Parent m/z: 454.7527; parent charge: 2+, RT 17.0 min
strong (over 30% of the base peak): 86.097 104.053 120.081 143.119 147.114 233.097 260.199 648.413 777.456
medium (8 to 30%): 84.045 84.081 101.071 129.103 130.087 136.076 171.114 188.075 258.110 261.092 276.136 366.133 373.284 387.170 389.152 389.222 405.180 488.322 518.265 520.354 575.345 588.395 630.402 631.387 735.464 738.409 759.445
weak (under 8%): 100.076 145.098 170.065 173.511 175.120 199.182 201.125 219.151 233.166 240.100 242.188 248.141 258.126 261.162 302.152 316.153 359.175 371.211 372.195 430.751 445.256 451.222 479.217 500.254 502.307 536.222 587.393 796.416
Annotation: 147.114 is y1, 260.199 is y2, 373.284 is y3, 520.354 is y4, 648.413 is y5, 777.456 is y6, 261.092 is b2, 389.152 is b3, 536.222 is b4, 129.103 is y1-H2O, 130.087 is y1-NH3, 242.188 is y2-H2O, 631.387 is y5-NH3, 759.445 is y6-H2O, 233.097 is a2, 233.166 is int. FL-CO, 240.100 is int. EQ-H2O, 248.141 is int. QF-CO, 258.110 is int. EQ, 261.162 is int. FL, 276.136 is int. QF, 387.170 is int. EQF-H2O, 389.222 is int. QFL, 405.180 is int. EQF, 502.307 is int. QFLL, 518.265 is int. EQFL, 84.045 is E-H2O immonium, 84.081 is K-NH3 immonium, 86.097 is L/I immonium, 101.071 is Q immonium, 104.053 is M immonium, 120.081 is F immonium
ID: MEQFLLK
Estimated probability: 0.99
Monoisotopic mass: 907.4837 Da
Precursor mass error: +7.8 ppm
Backbone bonds with an ion: 6 of 6
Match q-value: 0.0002

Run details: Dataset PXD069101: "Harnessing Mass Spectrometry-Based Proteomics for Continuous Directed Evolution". This sample is of Saccharomyces cerevisiae origin. Conditions of this sample: method: nano C18 LC, Orbitrap Fusion DDA, label-free. Peptides were generated by digestion with trypsin. Spectra were acquired by HCD fragmentation.